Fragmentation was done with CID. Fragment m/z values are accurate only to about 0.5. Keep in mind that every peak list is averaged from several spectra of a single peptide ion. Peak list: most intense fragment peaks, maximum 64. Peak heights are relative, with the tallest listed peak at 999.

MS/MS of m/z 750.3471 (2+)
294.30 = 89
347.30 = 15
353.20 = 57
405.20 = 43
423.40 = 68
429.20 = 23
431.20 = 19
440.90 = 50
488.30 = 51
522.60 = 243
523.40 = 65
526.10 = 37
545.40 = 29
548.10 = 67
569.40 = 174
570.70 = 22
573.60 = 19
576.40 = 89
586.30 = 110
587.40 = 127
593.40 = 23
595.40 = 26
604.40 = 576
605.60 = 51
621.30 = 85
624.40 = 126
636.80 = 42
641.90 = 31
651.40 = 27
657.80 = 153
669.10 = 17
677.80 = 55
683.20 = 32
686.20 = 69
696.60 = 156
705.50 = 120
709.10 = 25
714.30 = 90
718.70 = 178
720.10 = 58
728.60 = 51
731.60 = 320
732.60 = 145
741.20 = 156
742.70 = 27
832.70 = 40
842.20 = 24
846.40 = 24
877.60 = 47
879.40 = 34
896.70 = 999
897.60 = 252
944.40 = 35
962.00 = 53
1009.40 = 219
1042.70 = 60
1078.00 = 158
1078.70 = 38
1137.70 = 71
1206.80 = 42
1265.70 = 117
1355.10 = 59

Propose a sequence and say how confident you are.
SM[Oxidation]QQLPNYVEM[Oxidation]K - confident, 99%

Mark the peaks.
y2: 294.30
y3-18: 405.20
y3: 423.40
y4: 522.60
y4 isotope: 523.40
y9^2: 569.40
a5: 576.40
b5-18: 586.30
b5-17: 587.40
b5: 604.40
b5 isotope: 605.60
y10-18^2: 624.40
y7: 896.70
y7 isotope: 897.60
y8: 1009.40
y9: 1137.70
b10: 1206.80
y10: 1265.70

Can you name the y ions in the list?
y2, y3, y4, y7, y8, y9 and y10.